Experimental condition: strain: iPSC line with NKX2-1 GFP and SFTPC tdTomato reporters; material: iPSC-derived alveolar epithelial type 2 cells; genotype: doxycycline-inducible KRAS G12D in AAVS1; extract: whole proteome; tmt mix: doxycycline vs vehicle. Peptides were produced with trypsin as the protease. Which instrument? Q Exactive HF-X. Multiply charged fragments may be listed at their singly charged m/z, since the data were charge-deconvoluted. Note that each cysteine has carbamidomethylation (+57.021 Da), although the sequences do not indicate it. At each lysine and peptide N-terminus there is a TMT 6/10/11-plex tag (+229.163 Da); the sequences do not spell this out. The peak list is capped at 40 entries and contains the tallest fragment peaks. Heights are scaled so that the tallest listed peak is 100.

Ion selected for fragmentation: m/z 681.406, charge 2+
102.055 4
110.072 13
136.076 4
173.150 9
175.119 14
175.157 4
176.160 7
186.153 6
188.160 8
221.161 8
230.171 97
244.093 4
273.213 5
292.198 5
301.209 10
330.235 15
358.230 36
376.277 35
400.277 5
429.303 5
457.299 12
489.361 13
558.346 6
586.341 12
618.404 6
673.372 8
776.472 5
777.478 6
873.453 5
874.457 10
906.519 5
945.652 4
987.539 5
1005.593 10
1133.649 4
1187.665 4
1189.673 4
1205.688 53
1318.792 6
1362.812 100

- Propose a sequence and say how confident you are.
  QVESAELK (near certain, 99%)

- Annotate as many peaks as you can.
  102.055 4 immonium E
110.072 13 n/a
136.076 4 n/a
173.150 9 n/a
175.119 14 n/a
175.157 4 n/a
176.160 7 n/a
186.153 6 n/a
188.160 8 n/a
221.161 8 n/a
230.171 97 cleaved tag
244.093 4 n/a
273.213 5 n/a
292.198 5 n/a
301.209 10 n/a
330.235 15 a1
358.230 36 b1
376.277 35 y1
400.277 5 n/a
429.303 5 a2
457.299 12 b2
489.361 13 y2
558.346 6 a3
586.341 12 b3
618.404 6 y3
673.372 8 b4
776.472 5 y5
777.478 6 n/a
873.453 5 b6
874.457 10 n/a
906.519 5 n/a
945.652 4 n/a
987.539 5 n/a
1005.593 10 n/a
1133.649 4 n/a
1187.665 4 n/a
1189.673 4 n/a
1205.688 53 n/a
1318.792 6 n/a
1362.812 100 n/a

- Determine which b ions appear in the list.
  b1, b2, b3, b4 and b6.

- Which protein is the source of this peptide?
  Mitotic spindle assembly checkpoint protein MAD1 (MAD1L1, Q9Y6D9), residues 607 to 614.

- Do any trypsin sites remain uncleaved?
  No site was missed.